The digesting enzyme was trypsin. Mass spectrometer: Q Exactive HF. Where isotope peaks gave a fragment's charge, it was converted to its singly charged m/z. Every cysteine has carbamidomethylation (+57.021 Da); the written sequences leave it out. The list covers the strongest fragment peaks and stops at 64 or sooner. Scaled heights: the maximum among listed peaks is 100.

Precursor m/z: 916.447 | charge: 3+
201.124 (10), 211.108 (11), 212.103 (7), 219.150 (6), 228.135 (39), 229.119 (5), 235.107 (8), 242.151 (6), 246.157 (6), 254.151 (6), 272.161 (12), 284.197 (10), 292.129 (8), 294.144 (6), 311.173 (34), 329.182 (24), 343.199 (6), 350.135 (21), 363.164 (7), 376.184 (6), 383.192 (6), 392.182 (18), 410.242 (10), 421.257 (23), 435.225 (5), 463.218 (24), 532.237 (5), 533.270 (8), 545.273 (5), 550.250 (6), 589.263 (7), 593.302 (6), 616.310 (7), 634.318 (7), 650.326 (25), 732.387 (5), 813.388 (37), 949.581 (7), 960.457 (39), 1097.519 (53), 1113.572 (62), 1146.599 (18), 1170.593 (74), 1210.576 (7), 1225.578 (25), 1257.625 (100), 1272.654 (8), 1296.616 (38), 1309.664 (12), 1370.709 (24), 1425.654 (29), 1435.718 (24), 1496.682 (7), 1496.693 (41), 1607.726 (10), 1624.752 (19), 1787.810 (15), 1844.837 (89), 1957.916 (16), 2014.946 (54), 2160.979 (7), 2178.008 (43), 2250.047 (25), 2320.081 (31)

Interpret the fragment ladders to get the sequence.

The 3+ precursor ion, m/z 916.447, has neutral mass 2746.319 Da.

y series, C-terminal residue first, counted from water plus a proton (19.018):
y(n) 421.257: +402.239 = a stretch that the mass alone does not identify
y(n) 593.302: +172.045 = perhaps D + G (order unknown)
y(n) 650.326: +57.024 = G
y(n) 813.388: +163.062 = Y
y(n) 960.457: +147.069 = F
y(n) 1097.519: +137.062 = H
y(n) 1225.578: +128.059 = Q
y(n) 1296.616: +71.038 = A
y(n) 1425.654: +129.038 = E
y(n) 1496.693: +71.039 = A
y(n) 1624.752: +128.059 = Q
y(n) 1787.810: +163.058 = Y
y(n) 1844.837: +57.027 = G
y(n) 1957.916: +113.079 = L/I
y(n) 2014.946: +57.030 = G
y(n) 2178.008: +163.062 = Y
y(n) 2320.081: +142.073 = perhaps A + A
From the final y ion to the full peptide (MH+): 427.25 = a stretch that the mass alone does not identify

Reading the b ions from the N-terminus, with a proton (1.007) as the start:
b2 228.135: +227.128 = perhaps A + R, or L/I + N, or Q + V (order unknown)
b3 329.182: +101.047 = T

Given the precursor mass, the b ion at 329.182 and the y ion at 2320.081 break bonds that are 99.07 apart: V

These steps get as far as <gap 227.128>TV<gap 142.073>YGLGYQAEAQHFYG<gap 172.045><gap 402.239>, leaving the gaps open. Each L may be isoleucine.

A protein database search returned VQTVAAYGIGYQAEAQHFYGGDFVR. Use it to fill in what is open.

The gap of 227.128 is VQ, calculated 227.127.
The gap of 142.073 is AA, calculated 142.074.
The gap of 172.045 is GD, calculated 172.048.
The gap of 402.239 is FVR, calculated 402.238.
Calculated mass 2746.314 Da; observed 2746.319 Da.

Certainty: very strong
Fragment ions:
- 201.124: TV internal
- 211.108: b2-NH3
- 228.135: b2
- 235.107: AY internal
- 242.151: VAA internal
- 254.151: TVA-H2O internal
- 272.161: TVA internal
- 292.129: YQ internal
- 311.173: b3-H2O
- 329.182: b3
- 343.199: TVAA internal
- 363.164: YQA internal
- 410.242: b4-H2O
- 421.257: y3
- 593.302: y5
- 650.326: y6
- 813.388: y7
- 960.457: y8
- 1097.519: y9
- 1225.578: y10
- 1296.616: y11
- 1425.654: y12
- 1496.693: y13
- 1607.726: y14-NH3
- 1624.752: y14
- 1787.810: y15
- 1844.837: y16
- 1957.916: y17
- 2014.946: y18
- 2160.979: y19-NH3
- 2178.008: y19
- 2320.081: y21